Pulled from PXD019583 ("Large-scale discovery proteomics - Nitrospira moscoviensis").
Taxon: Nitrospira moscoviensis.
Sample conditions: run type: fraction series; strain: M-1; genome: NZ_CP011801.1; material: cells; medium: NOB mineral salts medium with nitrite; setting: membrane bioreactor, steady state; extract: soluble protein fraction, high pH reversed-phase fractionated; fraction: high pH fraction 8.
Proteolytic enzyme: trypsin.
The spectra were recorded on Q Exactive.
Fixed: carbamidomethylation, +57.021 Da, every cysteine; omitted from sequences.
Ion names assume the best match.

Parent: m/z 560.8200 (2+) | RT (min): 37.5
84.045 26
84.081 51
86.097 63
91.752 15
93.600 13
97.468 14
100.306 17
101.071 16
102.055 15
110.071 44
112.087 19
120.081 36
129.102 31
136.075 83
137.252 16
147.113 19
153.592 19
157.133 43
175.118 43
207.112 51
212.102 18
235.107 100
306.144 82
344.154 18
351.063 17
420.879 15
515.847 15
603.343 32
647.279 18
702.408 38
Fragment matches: 84.081: imm(K-NH3), 86.097: imm(L/I), 129.102: y_1-H2O, 136.075: imm(Y), 147.113: y_1, 207.112: a_2, 235.107: b_2, 306.144: b_3, 603.343: y_7, 702.408: y_8
Suggested sequence: YAAIVGGSAAIK (prob. 90%)
Modifications: none
Error: -3.0 ppm
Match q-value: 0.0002
From protein: Transcriptional regulatory protein ZraR (zraR, A0A0K2GGP2)
Taxon: Nitrospira moscoviensis
Precursor neutral mass: 1119.625 Da